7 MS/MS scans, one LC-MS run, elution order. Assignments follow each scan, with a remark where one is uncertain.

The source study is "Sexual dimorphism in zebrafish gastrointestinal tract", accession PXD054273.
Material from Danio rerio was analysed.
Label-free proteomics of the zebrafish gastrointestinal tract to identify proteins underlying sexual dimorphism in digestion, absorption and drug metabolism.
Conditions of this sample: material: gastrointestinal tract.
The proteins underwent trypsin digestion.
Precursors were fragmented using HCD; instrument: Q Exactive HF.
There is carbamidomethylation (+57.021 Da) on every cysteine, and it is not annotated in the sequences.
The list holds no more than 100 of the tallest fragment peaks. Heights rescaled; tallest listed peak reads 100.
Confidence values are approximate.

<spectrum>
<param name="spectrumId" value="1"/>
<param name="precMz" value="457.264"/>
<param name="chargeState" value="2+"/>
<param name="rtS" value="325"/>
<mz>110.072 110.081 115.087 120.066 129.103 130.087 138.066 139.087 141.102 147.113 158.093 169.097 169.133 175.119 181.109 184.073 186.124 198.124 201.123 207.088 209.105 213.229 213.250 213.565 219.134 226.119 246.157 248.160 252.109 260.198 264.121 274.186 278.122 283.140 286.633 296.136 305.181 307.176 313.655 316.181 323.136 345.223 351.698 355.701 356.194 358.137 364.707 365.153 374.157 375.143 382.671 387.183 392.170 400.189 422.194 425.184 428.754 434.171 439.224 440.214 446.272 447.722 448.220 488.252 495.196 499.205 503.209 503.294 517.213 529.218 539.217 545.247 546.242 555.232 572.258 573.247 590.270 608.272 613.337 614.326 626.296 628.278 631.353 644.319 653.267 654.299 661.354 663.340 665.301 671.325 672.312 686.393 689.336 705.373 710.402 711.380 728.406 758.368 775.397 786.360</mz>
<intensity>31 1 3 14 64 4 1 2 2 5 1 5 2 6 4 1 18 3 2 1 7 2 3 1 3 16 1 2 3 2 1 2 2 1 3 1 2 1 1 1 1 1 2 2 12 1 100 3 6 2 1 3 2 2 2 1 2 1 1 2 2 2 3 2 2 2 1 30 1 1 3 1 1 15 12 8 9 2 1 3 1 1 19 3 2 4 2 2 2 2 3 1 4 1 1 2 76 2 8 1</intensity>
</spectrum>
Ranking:
- KGPQEKAR: 0.75
Interpreted peaks: 158.093 is y1-NH3, 169.097 is b2-NH3, 175.119 is y1, 186.124 is b2, 198.124 is internal-PQ-CO, 226.119 is internal-PQ, 246.157 is y2, 283.140 is internal-GPQ, 307.176 is y5-H2O^2, 316.181 is y5^2, 355.701 is y6-H2O^2, 356.194 is y6-NH3^2, 364.707 is y6^2, 503.294 is y4, 613.337 is y5-H2O, 614.326 is y5-NH3, 631.353 is y5, 710.402 is y6-H2O, 711.380 is y6-NH3, 728.406 is y6

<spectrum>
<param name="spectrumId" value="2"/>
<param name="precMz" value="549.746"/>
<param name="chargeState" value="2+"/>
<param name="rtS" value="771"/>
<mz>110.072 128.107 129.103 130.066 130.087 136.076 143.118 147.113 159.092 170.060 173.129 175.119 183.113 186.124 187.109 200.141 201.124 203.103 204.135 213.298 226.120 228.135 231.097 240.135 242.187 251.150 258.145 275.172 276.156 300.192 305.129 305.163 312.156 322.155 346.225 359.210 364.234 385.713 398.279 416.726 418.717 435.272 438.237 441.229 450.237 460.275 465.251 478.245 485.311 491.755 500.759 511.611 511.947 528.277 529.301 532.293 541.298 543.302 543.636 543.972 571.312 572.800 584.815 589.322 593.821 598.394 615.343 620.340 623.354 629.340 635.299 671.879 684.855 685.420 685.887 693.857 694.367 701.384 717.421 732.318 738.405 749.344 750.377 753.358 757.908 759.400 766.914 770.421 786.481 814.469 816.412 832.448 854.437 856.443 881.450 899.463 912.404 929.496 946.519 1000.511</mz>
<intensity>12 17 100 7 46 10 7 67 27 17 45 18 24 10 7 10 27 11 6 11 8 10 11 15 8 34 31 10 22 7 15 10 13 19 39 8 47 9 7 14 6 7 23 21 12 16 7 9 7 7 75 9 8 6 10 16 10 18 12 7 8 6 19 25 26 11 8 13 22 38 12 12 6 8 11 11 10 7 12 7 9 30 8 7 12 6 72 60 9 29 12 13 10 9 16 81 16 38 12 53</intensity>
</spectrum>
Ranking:
- WYNGTDNTK: 0.90
Interpreted peaks: 129.103 is y1-H2O, 130.087 is y1-NH3, 136.076 is immonium Y, 147.113 is y1, 159.092 is immonium W, 322.155 is a2, 635.299 is y6, 732.318 is y7-NH3, 749.344 is y7, 912.404 is y8

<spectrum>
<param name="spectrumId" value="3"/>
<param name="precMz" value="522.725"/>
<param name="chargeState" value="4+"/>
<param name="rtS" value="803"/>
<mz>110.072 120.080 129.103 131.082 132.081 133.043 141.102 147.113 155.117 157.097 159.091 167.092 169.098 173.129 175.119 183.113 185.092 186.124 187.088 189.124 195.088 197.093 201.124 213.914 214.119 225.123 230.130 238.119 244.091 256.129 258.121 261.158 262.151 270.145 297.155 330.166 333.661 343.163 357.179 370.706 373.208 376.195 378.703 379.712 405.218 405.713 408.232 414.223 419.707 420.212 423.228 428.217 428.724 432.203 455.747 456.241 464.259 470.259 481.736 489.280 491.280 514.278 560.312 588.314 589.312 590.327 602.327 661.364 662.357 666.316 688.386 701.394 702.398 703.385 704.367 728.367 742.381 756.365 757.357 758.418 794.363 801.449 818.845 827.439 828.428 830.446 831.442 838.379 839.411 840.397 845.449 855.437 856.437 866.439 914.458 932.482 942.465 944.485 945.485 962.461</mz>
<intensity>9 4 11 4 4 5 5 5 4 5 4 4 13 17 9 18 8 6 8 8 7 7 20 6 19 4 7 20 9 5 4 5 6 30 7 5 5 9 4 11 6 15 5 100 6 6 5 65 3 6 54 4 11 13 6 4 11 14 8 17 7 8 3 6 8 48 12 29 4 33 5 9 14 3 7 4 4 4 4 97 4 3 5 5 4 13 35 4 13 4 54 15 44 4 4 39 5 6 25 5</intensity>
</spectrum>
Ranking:
- AWGHPCEQCPAQPHPCR: 0.90
Interpreted peaks: 110.072 is immonium H, 133.043 is immonium C(cam), 159.091 is immonium W, 175.119 is y1, 230.130 is a2, 258.121 is b2, 333.661 is y5^2, 432.203 is y3, 481.736 is y8^2, 666.316 is y5, 818.845 is y13^2, 962.461 is y8
Probably mixed in: LSSPATLNSR [z=2] - 201.124 is b2, 262.151 is y2, 376.195 is y3, 489.280 is y4, 590.327 is y5, 661.364 is y6, 758.418 is y7, 845.449 is y8, 932.482 is y9

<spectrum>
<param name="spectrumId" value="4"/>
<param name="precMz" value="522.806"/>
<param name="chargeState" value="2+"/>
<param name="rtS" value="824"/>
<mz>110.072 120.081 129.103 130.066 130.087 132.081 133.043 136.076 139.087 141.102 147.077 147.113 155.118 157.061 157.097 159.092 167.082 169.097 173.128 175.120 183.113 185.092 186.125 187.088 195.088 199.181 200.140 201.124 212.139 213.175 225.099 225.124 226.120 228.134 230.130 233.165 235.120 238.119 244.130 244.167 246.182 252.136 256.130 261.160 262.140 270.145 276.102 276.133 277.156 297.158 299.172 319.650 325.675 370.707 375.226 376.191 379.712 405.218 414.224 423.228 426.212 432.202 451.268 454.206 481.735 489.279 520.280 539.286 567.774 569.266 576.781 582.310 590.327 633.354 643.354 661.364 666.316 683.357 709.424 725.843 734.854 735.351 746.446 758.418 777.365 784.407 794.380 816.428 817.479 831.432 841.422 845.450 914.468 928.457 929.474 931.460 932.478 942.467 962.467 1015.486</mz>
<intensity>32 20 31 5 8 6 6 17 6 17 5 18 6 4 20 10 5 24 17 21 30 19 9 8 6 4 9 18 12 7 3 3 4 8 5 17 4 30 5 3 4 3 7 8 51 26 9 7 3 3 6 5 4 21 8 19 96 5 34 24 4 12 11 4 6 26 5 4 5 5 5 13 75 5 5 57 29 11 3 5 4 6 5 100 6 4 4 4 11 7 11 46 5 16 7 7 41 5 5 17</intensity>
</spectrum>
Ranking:
- NLALLAHHR: 0.90
Interpreted peaks: 110.072 is immonium H, 175.120 is y1, 200.140 is a2, 228.134 is b2, 299.172 is b3, 520.280 is y4, 633.354 is y5, 746.446 is y6, 817.479 is y7
Probably mixed in: LSSPATLNSR [z=2] - 201.124 is b2, 489.279 is y4, 590.327 is y5, 661.364 is y6, 758.418 is y7, 845.450 is y8, 932.478 is y9

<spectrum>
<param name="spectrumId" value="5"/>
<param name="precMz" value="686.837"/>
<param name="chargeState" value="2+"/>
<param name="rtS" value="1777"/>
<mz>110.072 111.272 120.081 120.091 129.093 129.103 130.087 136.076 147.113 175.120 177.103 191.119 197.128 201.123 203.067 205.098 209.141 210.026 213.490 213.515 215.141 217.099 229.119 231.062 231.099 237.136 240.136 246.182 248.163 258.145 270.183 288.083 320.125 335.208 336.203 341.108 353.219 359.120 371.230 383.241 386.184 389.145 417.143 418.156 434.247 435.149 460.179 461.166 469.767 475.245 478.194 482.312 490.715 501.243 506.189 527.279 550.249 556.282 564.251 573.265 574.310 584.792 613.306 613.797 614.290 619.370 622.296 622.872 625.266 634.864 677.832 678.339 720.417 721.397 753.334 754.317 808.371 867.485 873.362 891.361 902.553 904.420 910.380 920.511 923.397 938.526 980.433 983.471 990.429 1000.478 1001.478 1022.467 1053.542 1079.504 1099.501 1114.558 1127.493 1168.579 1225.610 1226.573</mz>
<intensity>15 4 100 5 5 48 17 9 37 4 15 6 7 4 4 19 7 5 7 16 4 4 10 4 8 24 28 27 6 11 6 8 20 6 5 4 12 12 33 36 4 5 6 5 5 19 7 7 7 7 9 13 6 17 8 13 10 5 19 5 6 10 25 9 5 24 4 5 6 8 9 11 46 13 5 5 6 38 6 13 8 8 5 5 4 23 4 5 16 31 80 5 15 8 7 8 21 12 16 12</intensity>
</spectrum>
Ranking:
- FGDDAFTHVHVK: 0.99
Interpreted peaks: 110.072 is immonium H, 120.081 is immonium F, 129.103 is y1-H2O, 130.087 is y1-NH3, 147.113 is y1, 177.103 is a2, 203.067 is internal-DD-CO, 205.098 is b2, 209.141 is internal-HV-CO, 231.062 is internal-DD, 237.136 is internal-HV, 246.182 is y2, 288.083 is internal-GDD, 320.125 is b3, 336.203 is internal-VHV, 359.120 is internal-GDDA, 383.241 is y3, 386.184 is internal-FTH, 417.143 is b4-H2O, 434.247 is y7^2, 435.149 is b4, 469.767 is y8^2, 475.245 is internal-THVH, 478.194 is a5, 482.312 is y4, 506.189 is b5, 527.279 is y9^2, 564.251 is b10^2, 584.792 is y10^2, 613.306 is y11^2, 619.370 is y5, 677.832 is precursor-H2O^2, 678.339 is precursor-H2O^2 13C, 720.417 is y6, 867.485 is y7, 873.362 is b8-H2O, 891.361 is b8, 920.511 is y8-H2O, 938.526 is y8, 990.429 is b9, 1053.542 is y9, 1099.501 is a10, 1127.493 is b10, 1168.579 is y10, 1225.610 is y11, 1226.573 is b11

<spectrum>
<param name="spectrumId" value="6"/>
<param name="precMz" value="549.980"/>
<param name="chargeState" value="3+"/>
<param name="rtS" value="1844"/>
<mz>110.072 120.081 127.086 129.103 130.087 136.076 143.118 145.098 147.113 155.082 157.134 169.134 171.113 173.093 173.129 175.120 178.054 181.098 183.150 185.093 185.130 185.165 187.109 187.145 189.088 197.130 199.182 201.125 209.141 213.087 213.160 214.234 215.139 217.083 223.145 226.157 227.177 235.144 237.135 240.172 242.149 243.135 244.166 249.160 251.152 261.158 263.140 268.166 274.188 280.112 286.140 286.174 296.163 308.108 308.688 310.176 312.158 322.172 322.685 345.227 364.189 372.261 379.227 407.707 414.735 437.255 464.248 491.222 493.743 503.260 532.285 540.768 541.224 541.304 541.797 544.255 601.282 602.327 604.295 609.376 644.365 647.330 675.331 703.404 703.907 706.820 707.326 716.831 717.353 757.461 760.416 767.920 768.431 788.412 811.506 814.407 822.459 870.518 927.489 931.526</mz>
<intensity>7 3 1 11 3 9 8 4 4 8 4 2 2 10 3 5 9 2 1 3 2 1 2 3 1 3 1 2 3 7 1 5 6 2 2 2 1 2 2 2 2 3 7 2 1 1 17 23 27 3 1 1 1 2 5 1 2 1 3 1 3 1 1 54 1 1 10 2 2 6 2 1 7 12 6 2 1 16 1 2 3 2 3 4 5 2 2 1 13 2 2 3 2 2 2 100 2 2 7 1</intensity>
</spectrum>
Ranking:
- IEGIDIHYVHVKPK: 0.90
Interpreted peaks: 110.072 is immonium H, 129.103 is y1-H2O, 130.087 is y1-NH3, 136.076 is immonium Y, 147.113 is y1, 215.139 is a2, 226.157 is y2-H2O, 243.135 is b2, 244.166 is y2, 372.261 is y3, 703.404 is y12^2, 703.907 is y12^2 13C, 767.920 is y13^2, 870.518 is y7

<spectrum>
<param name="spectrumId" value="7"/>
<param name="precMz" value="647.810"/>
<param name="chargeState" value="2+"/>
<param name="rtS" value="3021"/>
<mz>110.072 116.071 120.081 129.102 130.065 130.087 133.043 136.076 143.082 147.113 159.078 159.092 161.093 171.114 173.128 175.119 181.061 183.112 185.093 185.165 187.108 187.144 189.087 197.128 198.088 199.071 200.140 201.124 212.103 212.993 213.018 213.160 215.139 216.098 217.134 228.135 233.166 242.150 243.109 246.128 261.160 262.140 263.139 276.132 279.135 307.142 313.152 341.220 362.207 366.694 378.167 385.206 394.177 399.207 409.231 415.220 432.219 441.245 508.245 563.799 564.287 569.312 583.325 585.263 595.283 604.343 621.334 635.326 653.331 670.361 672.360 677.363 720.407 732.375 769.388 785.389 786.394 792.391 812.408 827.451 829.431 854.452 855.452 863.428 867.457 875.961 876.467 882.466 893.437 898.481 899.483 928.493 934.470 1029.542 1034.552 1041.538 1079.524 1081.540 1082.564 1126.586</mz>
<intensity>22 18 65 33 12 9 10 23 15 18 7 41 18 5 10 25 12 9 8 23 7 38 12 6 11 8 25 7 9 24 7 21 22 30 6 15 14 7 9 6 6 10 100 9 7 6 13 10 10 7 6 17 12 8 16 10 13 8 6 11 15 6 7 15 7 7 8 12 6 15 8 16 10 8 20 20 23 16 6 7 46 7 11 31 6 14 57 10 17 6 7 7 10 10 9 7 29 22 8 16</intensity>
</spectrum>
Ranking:
- SQWTDLGLSCK: 0.99
Interpreted peaks: 129.102 is y1-H2O, 130.087 is y1-NH3, 133.043 is immonium C(cam), 147.113 is y1, 159.092 is immonium W, 198.088 is b2-H2O, 199.071 is b2-NH3, 216.098 is b2, 307.142 is y2, 394.177 is y3, 564.287 is y5, 595.283 is y10-H2O^2, 677.363 is y6, 792.391 is y7, 893.437 is y8, 1079.524 is y9